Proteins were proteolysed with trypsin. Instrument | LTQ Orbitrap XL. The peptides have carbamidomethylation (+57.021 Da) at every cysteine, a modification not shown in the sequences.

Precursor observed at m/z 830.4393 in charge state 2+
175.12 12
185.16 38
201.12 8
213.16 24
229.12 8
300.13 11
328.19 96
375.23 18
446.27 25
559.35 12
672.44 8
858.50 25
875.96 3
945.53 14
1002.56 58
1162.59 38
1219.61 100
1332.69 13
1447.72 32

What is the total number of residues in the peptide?
The peptide is 16 residues long.

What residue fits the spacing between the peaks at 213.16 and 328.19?
Observed difference: 115.03. Matching residue: aspartate (D). Residue mass: 115.03.

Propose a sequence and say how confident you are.
VLDLGCGSGELLASLR, very high, 99%

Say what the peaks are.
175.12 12 y(1)+
185.16 38 a(2)+
201.12 8 int(SL)
213.16 24 b(2)+
229.12 8 int(LD)
300.13 11 unassigned
328.19 96 b(3)+
375.23 18 y(3)+
446.27 25 y(4)+
559.35 12 y(5)+
672.44 8 y(6)+
858.50 25 y(8)+
875.96 3 unassigned
945.53 14 y(9)+
1002.56 58 y(10)+
1162.59 38 y(11)+
1219.61 100 y(12)+
1332.69 13 y(13)+
1447.72 32 y(14)+

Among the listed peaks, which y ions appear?
y1, y3, y4, y5, y6, y8, y9, y10, y11, y12, y13 and y14.

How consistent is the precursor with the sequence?
We calculate m/z 830.4404, so the error is -1.3 ppm.

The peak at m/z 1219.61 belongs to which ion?
Identity of m/z 1219.61: y(12)+ - the last 12 residues (GCGSGELLASLR), charge 1+.